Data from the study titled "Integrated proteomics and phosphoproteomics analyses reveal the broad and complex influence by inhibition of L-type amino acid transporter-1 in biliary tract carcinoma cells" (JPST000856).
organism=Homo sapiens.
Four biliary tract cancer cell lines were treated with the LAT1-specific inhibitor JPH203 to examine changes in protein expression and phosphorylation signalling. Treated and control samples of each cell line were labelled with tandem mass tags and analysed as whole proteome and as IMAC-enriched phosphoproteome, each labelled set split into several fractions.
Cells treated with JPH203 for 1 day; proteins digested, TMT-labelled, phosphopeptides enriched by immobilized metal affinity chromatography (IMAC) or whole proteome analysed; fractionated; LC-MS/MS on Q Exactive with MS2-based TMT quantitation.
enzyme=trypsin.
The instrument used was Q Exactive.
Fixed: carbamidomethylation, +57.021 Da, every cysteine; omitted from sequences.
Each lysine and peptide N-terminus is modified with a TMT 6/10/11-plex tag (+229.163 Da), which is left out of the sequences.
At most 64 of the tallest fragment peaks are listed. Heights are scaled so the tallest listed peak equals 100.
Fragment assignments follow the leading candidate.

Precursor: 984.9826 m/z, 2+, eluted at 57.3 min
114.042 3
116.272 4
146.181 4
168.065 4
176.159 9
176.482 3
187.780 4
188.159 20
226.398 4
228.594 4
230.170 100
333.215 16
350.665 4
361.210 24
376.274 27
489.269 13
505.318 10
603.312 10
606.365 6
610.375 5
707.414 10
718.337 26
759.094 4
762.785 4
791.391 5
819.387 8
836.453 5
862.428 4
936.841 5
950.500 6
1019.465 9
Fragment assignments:
* 376.27 = y1
* 505.32 = y2
* 606.37 = y3
* 707.41 = y4
* 836.45 = y5
* 950.50 = y6
* 361.21 = b1
* 489.27 = b2
* 603.31 = b3
* 718.34 = b4
* 819.39 = b5
* 1019.47 = b7
* 333.22 = a1
* 791.39 = a5
* 230.17 = intact tag
First choice: MQNDTAENETTEK 99%
Molecular formula: C74[13C]8H135N19[15N]2O32S
Theoretical neutral mass: 1967.9512 Da
Precursor error: -0.3 ppm
Intensity explained: 76%
Backbone bonds with an ion: 11 of 12
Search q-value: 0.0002
Source protein: Caldesmon (CALD1, Q05682)
Protein positions: 137-149